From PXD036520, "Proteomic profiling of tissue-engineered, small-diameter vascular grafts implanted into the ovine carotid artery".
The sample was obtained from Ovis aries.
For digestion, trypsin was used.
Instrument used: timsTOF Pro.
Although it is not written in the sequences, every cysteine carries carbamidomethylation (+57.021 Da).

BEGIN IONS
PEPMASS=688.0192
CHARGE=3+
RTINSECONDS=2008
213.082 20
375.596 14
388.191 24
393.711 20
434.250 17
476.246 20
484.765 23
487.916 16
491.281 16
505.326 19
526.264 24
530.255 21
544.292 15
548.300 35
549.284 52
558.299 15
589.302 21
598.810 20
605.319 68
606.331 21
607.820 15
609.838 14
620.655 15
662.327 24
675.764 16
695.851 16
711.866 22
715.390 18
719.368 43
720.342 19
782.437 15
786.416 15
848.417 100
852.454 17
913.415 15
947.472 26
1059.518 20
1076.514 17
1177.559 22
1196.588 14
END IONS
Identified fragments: 848.417 [y9]; 605.319 [y7]; 549.284 [b10-18^2]; 719.368 [y8]; 548.300 [y6]; 947.472 [y10]; 526.264 [b5]; 484.765 [b9-18^2]; 1177.559 [y12]; 530.255 [y11-17^2]; 393.711 [b7^2]; 598.810 [b11-18^2]; 1076.514 [y11]; 491.281 [y5]; 607.820 [b11^2]; 558.299 [b10^2]; 786.416 [b7]
Peptide matches:
* QKGPDFLVTEVENGGSLGSK: 99%
Elemental formula: C89H144N24O32
Calculated monoisotopic mass: 2061.0378 Da
Precursor error: -1.0 ppm
Matched intensity: 56%
Bonds covered: 10 of 19
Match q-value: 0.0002
Measured neutral mass: 2061.036 Da